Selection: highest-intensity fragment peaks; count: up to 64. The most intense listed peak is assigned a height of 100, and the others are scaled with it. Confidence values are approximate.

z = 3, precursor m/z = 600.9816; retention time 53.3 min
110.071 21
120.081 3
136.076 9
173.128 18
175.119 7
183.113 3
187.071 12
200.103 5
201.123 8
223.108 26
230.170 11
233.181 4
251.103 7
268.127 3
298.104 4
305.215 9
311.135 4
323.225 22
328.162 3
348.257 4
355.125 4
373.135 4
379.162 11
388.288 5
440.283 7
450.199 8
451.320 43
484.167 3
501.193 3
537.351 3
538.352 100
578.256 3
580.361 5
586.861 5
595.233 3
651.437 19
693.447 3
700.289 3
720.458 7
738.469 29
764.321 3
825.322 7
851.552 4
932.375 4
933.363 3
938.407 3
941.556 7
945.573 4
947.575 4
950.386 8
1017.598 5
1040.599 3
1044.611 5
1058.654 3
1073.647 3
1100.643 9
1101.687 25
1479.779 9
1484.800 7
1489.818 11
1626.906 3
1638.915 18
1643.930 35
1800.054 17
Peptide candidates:
  SYQAQGEGEISLSK[TMTpro] (0.99)
Elemental formula: C71[13C]7H126N18[15N]2O28
Calculated monoisotopic mass: 1799.9226 Da
Precursor mass error: +0.2 ppm
Protein: SH3 and multiple ankyrin repeat domains protein 1 (Shank1, Q9WV48)
Peak annotations: 451.32 = y1 | 538.35 = y2 | 651.44 = y3 | 738.47 = y4 | 851.55 = y5 | 251.10 = b2 | 379.16 = b3 | 450.20 = b4 | 578.26 = b5 | 764.32 = b7 | 950.39 = b9 | 720.46 = y4-H2O | 932.38 = b9-H2O | 933.36 = b9-NH3 | 223.11 = a2 | 173.13 = int IS-CO | 183.11 = int IS-H2O | 187.07 = int GE | 200.10 = int QA | 201.12 = int IS | 328.16 = int QAQ | 373.14 = int GEGE | 136.08 = imm(Y) | 305.22 = tag ion

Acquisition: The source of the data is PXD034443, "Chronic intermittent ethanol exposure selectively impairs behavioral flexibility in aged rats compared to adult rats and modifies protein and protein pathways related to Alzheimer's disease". Organism: Rattus norvegicus. Conditions of this sample: material: hippocampus; time: young adult (8 weeks old at start); tmt mix: ethanol gavage and water gavage rats; fraction: 12. Enzyme used for proteolysis: trypsin. Mass spectrometer used: Q Exactive HF.